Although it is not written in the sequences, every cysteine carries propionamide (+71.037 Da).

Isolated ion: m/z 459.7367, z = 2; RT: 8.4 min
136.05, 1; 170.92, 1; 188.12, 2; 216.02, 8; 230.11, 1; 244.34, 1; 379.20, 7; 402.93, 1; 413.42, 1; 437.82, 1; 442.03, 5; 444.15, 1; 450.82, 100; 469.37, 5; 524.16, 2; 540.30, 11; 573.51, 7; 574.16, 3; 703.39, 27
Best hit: NTYAPQPK
Conf.: 99%
Competing matches: none found
PTMs: none
Error: -2.0 ppm
Bond coverage: 3 of 7
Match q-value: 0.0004
Protein match: Cell division protein SepF (sepF, A0A4P9C6C7)
Species: Eubacterium maltosivorans
Residues the ladder does not order: N1-T2, P5-K8
Explained peaks: y4 (469.37), y5 (540.30), y6 (703.39), b2 (216.02), b3 (379.20), a2 (188.12), parent-H2O 2+ (450.82), imm Y (136.05)

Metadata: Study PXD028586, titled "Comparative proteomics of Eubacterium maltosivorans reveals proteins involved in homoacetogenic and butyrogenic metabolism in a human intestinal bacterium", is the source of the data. The material is from Eubacterium maltosivorans. Digestion: trypsin. Fragment spectra were generated by CID and measured on LTQ Orbitrap. Expect fragment mass errors of up to 0.5 m/z.